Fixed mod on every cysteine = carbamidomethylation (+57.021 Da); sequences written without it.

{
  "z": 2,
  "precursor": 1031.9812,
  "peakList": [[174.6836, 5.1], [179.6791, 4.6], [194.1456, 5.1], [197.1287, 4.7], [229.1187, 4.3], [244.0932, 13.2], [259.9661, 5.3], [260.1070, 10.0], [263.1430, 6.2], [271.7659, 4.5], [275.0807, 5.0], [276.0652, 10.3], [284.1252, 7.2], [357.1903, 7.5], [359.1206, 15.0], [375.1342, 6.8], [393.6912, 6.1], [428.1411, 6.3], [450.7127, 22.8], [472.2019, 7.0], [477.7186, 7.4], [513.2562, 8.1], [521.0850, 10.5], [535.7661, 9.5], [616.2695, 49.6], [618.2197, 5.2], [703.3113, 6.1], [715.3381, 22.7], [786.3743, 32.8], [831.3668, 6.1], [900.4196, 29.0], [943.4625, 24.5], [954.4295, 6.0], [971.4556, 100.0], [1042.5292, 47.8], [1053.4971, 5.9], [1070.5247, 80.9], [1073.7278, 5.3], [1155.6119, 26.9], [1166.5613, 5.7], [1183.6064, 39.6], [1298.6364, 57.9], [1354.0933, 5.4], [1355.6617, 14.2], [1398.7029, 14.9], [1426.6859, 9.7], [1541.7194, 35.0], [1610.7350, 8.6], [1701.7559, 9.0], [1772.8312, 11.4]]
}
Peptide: RAEGSDVANAVLDGADCVML [0.99]
Elemental formula: C83H139N25O32S2; Mass error: +0.9 ppm; Explained intensity: 82%; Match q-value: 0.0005; Observed mass: 2061.948 Da; Order not shown by the fragments: R1-E3, G4-D6, M19-L20
Fragment ions: 263.1430 = y2; 357.1903 = b3; 616.2695 = b6; 715.3381 = b7; 786.3743 = b8; 900.4196 = b9; 971.4556 = b10; 1070.5247 = b11; 535.7661 = b11^2; 1183.6064 = b12; 1298.6364 = b13; 1355.6617 = b14; 1426.6859 = b15; 1541.7194 = b16; 1701.7559 = b17; 954.4295 = b10-NH3; 477.7186 = b10-NH3^2; 1053.4971 = b11-NH3; 943.4625 = a10; 1042.5292 = a11; 1155.6119 = a12; 1398.7029 = a15; 229.1187 = int(LD); 244.0932 = int(DGA); 260.1070 = int(CV); 276.0652 = int(DC); 359.1206 = int(DGAD); 375.1342 = int(DCV)

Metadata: In terms of species, the sample is from Caenorhabditis elegans. The study asks whether the disordered C-terminal domain of the synaptonemal complex protein SYP-4 carries phosphorylation sites that regulate meiotic crossovers in C. elegans. HA-tagged SYP-4 was immunoprecipitated from meiotic nuclei of synchronised young adults (three biological replicates; two trypsin-digested, one chymotrypsin-digested) and analysed for phosphosites. There are no treatment or genotype comparisons. Recorded for this sample: strain: syp-4::ha(ie29); gfp::cosa-1(meIs8); genotype: HA-tagged SYP-4, GFP-tagged COSA-1; material: meiotic nuclei from germline; time: young adult (48 hours after L1); medium: peptone-enriched nematode growth medium with E. coli OP50; treatment: bait: anti-HA antibody (SYP-4::HA); extract: anti-HA immunoprecipitation, in-gel digestion. Protein cleavage by chymotrypsin.